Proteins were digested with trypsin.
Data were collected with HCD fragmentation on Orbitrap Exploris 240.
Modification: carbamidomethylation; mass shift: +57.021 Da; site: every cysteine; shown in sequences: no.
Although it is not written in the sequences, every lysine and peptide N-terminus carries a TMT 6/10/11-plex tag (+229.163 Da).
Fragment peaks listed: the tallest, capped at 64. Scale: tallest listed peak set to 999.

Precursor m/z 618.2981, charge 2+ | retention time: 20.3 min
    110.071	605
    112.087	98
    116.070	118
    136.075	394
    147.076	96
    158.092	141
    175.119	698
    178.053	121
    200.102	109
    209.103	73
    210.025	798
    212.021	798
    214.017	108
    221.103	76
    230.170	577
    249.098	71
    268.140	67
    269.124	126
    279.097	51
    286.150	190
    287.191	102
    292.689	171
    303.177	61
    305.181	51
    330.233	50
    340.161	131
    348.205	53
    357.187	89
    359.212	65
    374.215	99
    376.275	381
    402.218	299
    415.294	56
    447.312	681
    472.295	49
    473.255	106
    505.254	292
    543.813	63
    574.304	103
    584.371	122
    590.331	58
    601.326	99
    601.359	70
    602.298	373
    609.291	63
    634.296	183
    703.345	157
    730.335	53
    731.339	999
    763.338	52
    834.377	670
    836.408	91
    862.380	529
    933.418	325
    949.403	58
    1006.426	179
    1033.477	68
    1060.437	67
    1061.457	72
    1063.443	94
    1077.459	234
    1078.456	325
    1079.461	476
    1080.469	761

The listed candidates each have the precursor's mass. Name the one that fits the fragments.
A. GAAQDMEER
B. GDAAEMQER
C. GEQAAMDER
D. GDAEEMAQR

D fits best. Matching the b and y ions to the spectrum gives 4 for A, 8 for B, 4 for C and 15 for D.

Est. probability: 0.99
Peak identities: 731.339: b5 | 175.119: y1 | 834.377: y7 | 230.170: intact tag | 862.380: b6 | 602.298: b4 | 933.418: b7 | 402.218: b2 | 505.254: y4 | 286.150: y2-17 | 634.296: y5 | 703.345: a5 | 158.092: y1-17 | 473.255: b3 | 574.304: a4 | 287.191: b1 | 374.215: y3 | 112.087: immonium R-17 | 357.187: y3-17 | 609.291: prec-18^2+ | 303.177: y2 | 949.403: y8 | 763.338: y6